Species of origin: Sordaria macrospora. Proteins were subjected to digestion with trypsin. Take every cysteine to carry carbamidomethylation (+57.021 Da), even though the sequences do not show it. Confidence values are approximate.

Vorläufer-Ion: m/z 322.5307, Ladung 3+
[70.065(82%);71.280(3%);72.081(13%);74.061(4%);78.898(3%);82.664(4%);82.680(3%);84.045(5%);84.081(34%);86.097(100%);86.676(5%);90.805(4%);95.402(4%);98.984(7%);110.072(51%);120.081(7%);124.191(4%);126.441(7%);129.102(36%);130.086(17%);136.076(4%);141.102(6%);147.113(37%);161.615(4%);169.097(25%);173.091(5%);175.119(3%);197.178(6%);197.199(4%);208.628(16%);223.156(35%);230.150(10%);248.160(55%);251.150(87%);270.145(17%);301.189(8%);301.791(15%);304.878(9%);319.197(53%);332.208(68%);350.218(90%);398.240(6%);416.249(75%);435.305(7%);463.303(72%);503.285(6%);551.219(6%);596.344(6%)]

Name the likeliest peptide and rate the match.
HLVLSPATK (confidence 99%)

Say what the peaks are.
70.065 is imm P; 72.081 is imm V; 74.061 is y1²⁺; 84.081 is imm K-NH3; 86.097 is imm L/I; 110.072 is imm H; 129.102 is y1-H2O; 130.086 is y1-NH3; 141.102 is int. PA-CO; 147.113 is y1; 169.097 is int. PA; 173.091 is int. AT; 208.628 is y4²⁺; 223.156 is a2; 230.150 is y2-H2O; 248.160 is y2; 251.150 is b2; 270.145 is int. PAT; 301.189 is y3-H2O; 319.197 is y3; 332.208 is b3-H2O; 350.218 is b3; 398.240 is y4-H2O; 416.249 is y4; 435.305 is a4; 463.303 is b4; 503.285 is y5